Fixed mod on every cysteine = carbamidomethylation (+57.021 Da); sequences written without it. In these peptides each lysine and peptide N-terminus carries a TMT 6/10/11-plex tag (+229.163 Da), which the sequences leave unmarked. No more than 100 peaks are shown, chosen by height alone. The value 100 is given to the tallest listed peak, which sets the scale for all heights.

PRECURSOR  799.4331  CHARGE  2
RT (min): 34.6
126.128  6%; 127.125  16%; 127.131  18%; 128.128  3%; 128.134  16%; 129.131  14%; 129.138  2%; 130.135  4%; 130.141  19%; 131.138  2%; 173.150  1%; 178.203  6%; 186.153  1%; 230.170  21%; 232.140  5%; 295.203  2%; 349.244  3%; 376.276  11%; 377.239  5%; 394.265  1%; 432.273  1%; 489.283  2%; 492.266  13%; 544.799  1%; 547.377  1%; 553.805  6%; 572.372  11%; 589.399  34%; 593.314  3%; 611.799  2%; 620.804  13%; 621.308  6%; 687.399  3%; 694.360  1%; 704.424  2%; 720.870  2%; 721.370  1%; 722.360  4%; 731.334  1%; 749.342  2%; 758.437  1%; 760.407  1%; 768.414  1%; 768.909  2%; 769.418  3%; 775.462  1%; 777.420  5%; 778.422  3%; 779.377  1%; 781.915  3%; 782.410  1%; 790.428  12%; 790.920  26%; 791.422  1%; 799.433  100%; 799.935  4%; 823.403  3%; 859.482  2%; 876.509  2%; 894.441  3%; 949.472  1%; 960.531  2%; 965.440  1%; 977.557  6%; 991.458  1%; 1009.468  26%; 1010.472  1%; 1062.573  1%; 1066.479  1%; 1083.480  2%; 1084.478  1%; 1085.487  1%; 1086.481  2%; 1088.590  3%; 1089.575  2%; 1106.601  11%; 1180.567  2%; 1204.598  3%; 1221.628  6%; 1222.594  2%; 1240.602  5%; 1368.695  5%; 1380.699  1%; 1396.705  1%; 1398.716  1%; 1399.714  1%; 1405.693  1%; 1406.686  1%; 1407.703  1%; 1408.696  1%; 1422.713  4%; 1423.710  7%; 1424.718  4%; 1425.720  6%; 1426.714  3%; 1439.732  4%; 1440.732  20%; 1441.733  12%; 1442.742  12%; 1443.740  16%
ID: FDETTADGRK (prob. 99%)
Formula: C63[13C]8H114N16[15N]2O23
Precursor error: +0.2 ppm
Intensity explained: 70%
Bonds covered: 8 of 9
Species: Mus musculus
Fragment matches:
- precursor++, 799.433
- y3, 589.399
- precursor-NH3++, 790.920
- b7, 1009.468
- whole tag, 230.170
- tag reporter, 130.141
- tag reporter, 127.131
- tag reporter, 128.134
- tag reporter, 127.125
- tag reporter, 129.131
- b2, 492.266
- precursor-H2O++, 790.428
- y1, 376.276
- y8, 1106.601
- y3-NH3, 572.372
- tag reporter, 126.128
- y9, 1221.628
- y8++, 553.805
- y7, 977.557
- b1, 377.239
- tag reporter, 130.135
- b4, 722.360
- precursor++ 13C, 799.935
- a1, 349.244
- tag reporter, 128.128
- b5, 823.403
- a3, 593.314
- y8-H2O, 1088.590
- y4-NH3, 687.399
- b6, 894.441
- y8-NH3, 1089.575
- tag reporter, 129.138
- b9++, 611.799
- b9, 1222.594
- y4, 704.424
- y6, 876.509
- tag reporter, 131.138
- y7++, 489.283
- y7-NH3, 960.531
- y6-NH3, 859.482
- y5-NH3, 758.437
- a4, 694.360
- b7 13C, 1010.472
- precursor-NH3++ 13C, 791.422
- y5, 775.462
- b7-H2O, 991.458
- y8-H2O++, 544.799

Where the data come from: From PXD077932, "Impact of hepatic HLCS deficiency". The material is from Mus musculus. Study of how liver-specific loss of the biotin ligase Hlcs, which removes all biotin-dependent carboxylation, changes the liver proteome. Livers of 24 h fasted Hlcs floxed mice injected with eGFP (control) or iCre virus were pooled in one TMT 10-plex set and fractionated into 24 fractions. The sample: run type: fraction series; material: liver; genotype: Hlcs floxed; time: 24 h fasted; tmt mix: eGFP-injected control and iCre-injected Hlcs liver knockout; fraction: 15. Protein cleavage by trypsin. Data were collected with HCD fragmentation on Orbitrap Fusion Lumos.